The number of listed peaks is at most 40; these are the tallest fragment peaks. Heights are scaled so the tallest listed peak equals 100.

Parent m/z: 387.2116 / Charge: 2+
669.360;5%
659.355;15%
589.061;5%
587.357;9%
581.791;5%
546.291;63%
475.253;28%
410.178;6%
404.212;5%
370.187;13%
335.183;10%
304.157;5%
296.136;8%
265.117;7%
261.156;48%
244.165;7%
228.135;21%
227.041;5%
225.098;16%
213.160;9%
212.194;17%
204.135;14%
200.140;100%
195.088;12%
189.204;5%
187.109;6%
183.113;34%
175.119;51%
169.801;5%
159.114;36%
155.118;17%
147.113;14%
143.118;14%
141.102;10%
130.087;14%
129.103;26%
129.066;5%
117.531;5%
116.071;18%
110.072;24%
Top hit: NLAAE(+14.02)GGK (prob. 90%)
Formula: C32H56N10O12
Precursor error: +0.9 ppm
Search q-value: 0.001
Organism: Bacillus subtilis
Measured neutral mass: 772.409 Da
Order not shown by the fragments: N1-L2
Annotated peaks: 129.10: y1-H2O, 130.09: y1-NH3, 147.11: y1, 187.11: y2-NH3, 200.14: a2, 204.14: y2, 228.14: b2, 261.16: y3, 404.21: y4, 475.25: y5, 546.29: y6

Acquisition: Species sampled: Bacillus subtilis subsp. subtilis str. 168. Sample details: strain: 168. The peptides come from proteins digested with trypsin. The mass spectrometer used for acquisition was Q Exactive.